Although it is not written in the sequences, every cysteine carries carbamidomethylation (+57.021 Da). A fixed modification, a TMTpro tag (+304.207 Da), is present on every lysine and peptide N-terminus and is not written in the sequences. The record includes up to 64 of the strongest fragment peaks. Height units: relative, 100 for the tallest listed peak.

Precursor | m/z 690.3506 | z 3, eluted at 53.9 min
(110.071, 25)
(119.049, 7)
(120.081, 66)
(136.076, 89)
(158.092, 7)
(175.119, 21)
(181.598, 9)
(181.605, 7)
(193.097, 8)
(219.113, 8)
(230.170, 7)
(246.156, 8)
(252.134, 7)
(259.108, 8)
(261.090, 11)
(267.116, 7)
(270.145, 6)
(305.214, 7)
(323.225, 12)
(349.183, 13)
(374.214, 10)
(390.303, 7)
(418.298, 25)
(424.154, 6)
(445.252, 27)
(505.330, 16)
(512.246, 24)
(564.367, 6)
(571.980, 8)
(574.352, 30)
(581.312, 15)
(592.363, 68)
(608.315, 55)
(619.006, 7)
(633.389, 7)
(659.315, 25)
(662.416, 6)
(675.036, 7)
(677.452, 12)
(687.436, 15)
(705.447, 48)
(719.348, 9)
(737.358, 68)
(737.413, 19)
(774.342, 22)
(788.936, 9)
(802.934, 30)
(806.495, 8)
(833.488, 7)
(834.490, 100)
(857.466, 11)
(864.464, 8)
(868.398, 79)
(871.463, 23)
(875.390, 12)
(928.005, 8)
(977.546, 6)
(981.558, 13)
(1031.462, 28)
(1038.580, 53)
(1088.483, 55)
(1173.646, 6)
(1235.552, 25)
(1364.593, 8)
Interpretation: ISSIEFGYMEYAQAR (99%)
Modifications: only the fixed ones | Elemental formula: C87[13C]7H142N20[15N]2O28S | Theoretical neutral mass: 2068.0260 Da | Mass error: +1.9 ppm | Intensity explained: 74% | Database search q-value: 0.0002 | Precursor neutral mass: 2068.030 Da
Identified fragments: 120.081 -> immonium F, 136.076 -> immonium Y, 158.092 -> y1-17, 175.119 -> y1, 246.156 -> y2, 261.090 -> ME internal, 305.214 -> tag ion, 374.214 -> y3, 390.303 -> a1, 418.298 -> b1, 424.154 -> YME internal, 445.252 -> y4, 505.330 -> b2, 564.367 -> a3, 574.352 -> b3-18, 592.363 -> b3, 608.315 -> y5, 677.452 -> a4, 687.436 -> b4-18, 705.447 -> b4, 719.348 -> y6-18, 737.358 -> y6, 774.342 -> y13-17^2+, 806.495 -> a5, 834.490 -> b5, 868.398 -> y7, 981.558 -> b6, 1031.462 -> y8, 1038.580 -> b7, 1088.483 -> y9, 1235.552 -> y10, 1364.593 -> y11

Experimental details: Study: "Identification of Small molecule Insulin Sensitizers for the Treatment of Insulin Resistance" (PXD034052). The material is from Mus musculus. Sample details: multiplex: pooled TMTpro-16plex channels of mixed experimental conditions. The protein sample was treated with trypsin for digestion. Measured on Orbitrap Eclipse (HCD).